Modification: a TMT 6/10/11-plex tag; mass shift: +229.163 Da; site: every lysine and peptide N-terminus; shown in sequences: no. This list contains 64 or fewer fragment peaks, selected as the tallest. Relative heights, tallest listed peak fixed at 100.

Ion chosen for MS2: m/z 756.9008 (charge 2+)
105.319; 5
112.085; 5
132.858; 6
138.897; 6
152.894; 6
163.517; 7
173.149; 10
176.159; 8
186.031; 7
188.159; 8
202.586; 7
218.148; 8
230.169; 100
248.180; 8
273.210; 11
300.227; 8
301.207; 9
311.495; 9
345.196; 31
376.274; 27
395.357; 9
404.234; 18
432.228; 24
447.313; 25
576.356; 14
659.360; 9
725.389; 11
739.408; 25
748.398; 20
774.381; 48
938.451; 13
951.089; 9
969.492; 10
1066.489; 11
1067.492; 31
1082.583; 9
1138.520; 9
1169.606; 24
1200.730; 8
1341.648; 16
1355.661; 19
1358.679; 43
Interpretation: DSLNDYEAK
Match confidence: high, 99%
PTMs: only the fixed ones | Molecular formula: C60[13C]8H107N13[15N]2O23 | Calculated mass: 1511.7873 Da | Precursor mass error: -0.2 ppm | Share of listed intensity explained: 48% | Backbone bonds with an ion: 7 of 8 | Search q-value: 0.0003
Peaks accounted for:
ion	m/z
tag ion	230.169
b5	774.381
b1	345.196
y1	376.274
y2	447.313
y4	739.408
b2	432.228
a2	404.234
y3	576.356
b7	1066.489
b4	659.360

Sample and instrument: Sample organism: Canis lupus familiaris. Experimental condition: strain: MDCK-II. The protease here was trypsin. The instrument in this experiment was Orbitrap Fusion Lumos.